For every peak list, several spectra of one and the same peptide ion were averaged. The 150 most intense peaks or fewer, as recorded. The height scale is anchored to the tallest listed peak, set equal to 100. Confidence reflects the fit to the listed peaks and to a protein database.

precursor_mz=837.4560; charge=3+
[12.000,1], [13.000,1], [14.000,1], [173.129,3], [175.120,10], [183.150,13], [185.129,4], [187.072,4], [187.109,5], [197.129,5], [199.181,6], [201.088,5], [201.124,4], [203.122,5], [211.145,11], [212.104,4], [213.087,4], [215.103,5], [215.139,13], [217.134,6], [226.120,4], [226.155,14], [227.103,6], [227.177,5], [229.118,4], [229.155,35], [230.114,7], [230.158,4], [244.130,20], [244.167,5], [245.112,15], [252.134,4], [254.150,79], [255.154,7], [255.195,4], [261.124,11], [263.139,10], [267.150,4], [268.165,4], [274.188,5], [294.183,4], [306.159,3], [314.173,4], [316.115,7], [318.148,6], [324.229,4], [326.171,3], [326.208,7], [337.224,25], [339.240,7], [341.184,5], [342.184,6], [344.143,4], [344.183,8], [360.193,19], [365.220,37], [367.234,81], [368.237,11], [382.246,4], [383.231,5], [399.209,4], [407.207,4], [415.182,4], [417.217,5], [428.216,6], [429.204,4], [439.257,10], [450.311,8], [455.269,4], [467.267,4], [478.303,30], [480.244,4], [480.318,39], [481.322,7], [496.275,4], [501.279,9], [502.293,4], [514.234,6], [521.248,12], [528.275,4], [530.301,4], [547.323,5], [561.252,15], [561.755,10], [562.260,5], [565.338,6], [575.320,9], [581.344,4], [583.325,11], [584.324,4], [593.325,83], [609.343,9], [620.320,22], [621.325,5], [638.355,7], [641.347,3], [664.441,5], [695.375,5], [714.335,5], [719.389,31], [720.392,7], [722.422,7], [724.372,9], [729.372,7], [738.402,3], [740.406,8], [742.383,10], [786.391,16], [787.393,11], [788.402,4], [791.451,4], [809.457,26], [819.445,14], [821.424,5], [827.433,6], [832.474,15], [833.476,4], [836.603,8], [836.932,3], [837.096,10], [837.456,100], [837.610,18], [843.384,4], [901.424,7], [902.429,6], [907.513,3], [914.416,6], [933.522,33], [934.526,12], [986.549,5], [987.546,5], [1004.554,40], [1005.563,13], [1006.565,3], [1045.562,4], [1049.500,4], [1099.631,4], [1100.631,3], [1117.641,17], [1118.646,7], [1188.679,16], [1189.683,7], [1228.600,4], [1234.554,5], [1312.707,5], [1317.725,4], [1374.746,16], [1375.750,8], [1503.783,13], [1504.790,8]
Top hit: [Carbamyl]-PLLIIAEDVEGEALATLVVNTMR 99%
Modified residues: carbamylation on the N-terminus | Molecular formula: C110H188N28O36S | Calculated monoisotopic mass: 2509.3462 Da | Intensity explained: 49% | Order not shown by the fragments: P1-L2, I5-A6, E7-V9
Assigned peaks: precursor^3 (837.46), b3 (367.23), b2 (254.15), y9 (1004.55), b4 (480.32), y8 (933.52), y6 (719.39), y5 (620.32), y6^2 (360.19), y10 (1117.64), y13 (1374.75), y11 (1188.68), y7 (832.47), a2 (226.16), y14 (1503.78), y9 13C (1005.56), internal-TL (215.14), y4 (521.25), y8 13C (934.53), b3 13C (368.24), y1 (175.12), y13 13C (1375.75), y14 13C (1504.79), y6 13C (720.39), y10 13C (1118.65), b2 13C (255.15), internal-AED (316.12), a3 (339.24), y11 13C (1189.68), b4 13C (481.32), internal-LL-CO (199.18), internal-DV (215.10), internal-TL-H2O (197.13), internal-AE (201.09), y5 13C (621.33), internal-DV-CO (187.11), internal-LL (227.18), b6 (664.44), y9-H2O 13C (987.55), y9-H2O (986.55), internal-IAED (429.20), internal-IA (185.13), y8^2 (467.27), internal-VE-CO (201.12), internal-EG (187.07), internal-IAE (314.17), y12 (1317.73), y7 13C (833.48), y3 (407.21), internal-AEDV (415.18), y10-H2O (1099.63), internal-VE (229.12), internal-EDV (344.14), y10-H2O 13C (1100.63), y9 13C2 (1006.57), y2 (306.16)

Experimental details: The sample material stems from Escherichia coli. Acquired with HCD fragmentation.